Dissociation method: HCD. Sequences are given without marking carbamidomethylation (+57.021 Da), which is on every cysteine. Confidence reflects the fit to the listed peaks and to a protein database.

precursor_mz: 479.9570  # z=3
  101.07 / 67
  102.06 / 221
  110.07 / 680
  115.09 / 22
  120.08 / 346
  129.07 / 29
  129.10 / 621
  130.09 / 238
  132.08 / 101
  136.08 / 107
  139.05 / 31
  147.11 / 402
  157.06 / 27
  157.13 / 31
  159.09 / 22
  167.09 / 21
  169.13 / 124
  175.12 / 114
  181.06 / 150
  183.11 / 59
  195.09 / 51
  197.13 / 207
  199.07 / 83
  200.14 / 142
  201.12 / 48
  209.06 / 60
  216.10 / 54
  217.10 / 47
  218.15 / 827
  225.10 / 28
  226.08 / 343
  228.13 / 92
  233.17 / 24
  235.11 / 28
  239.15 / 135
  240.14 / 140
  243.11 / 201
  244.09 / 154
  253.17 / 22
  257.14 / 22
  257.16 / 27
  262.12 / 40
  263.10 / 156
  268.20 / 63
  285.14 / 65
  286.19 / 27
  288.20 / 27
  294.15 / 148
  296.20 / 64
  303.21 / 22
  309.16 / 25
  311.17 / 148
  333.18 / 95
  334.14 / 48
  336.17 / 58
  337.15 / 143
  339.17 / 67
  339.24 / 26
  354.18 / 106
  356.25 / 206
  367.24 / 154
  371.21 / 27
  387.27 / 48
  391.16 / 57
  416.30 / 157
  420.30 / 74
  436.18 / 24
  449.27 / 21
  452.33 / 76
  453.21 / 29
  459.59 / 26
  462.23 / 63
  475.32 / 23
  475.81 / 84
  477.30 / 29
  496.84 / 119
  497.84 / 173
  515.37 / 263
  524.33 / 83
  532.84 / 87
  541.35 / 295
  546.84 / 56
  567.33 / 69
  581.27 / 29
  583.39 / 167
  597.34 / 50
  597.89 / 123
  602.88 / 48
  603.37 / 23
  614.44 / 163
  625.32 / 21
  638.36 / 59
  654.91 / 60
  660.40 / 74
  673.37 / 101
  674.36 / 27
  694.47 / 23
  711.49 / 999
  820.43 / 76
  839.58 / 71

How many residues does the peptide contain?
12 residues long.

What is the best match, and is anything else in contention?
#1 ENINQKPVVLRK | 99%

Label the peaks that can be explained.
Q immonium 101.07, a1 102.06, y1-H2O 129.10, y1-NH3 130.09, y1 147.11, y3-NH3++ 200.14, a2 216.10, b2-H2O 226.08, b2 244.09, y2-NH3 286.19, int PVV 296.20, y2 303.21, b3-H2O 339.17, y6++ 356.25, int NQK 371.21, y3 416.30, y7++ 420.30, b4-H2O 453.21, y8-NH3++ 475.81, y4 515.37, y9-NH3++ 532.84, y9++ 541.35, b5-H2O 581.27, y10++ 597.89, y5 614.44, y11++ 654.91, y6-NH3 694.47, y6 711.49, y7 839.58

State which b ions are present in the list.
b2.

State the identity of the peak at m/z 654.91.
m/z 654.91 = y11++; the last 11 residues (NINQKPVVLRK), charge 2+.